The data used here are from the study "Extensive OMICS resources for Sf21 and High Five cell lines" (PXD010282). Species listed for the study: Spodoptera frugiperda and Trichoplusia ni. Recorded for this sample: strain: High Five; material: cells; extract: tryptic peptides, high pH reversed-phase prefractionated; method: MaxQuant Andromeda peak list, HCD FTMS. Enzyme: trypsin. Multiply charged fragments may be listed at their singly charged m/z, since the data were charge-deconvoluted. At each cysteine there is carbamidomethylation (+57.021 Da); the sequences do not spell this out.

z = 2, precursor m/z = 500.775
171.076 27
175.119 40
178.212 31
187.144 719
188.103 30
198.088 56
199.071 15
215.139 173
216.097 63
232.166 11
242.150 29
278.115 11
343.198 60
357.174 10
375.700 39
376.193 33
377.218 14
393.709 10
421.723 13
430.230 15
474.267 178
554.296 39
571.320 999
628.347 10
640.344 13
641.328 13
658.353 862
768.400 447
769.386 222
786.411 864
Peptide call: TLQSPPTTR [99%]
Modified residues: none | Chemical formula: C42H73N13O15 | Share of listed intensity explained: 96% | Bond coverage: 6 of 8 | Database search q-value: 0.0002 | Neutral mass: 999.535 Da
Assignments: y1 (175.119), y3 (377.218), y4 (474.267), y5 (571.320), y6 (658.353), y7 (786.411), y7++ (393.709), b2 (215.139), b3 (343.198), b4 (430.230), y5-NH3 (554.296), y6-H2O (640.344), y6-NH3 (641.328), y7-H2O (768.400), y7-NH3 (769.386), a2 (187.144), QS-CO internal (188.103), QS-H2O internal (198.088), QS internal (216.097), LQ internal (242.150)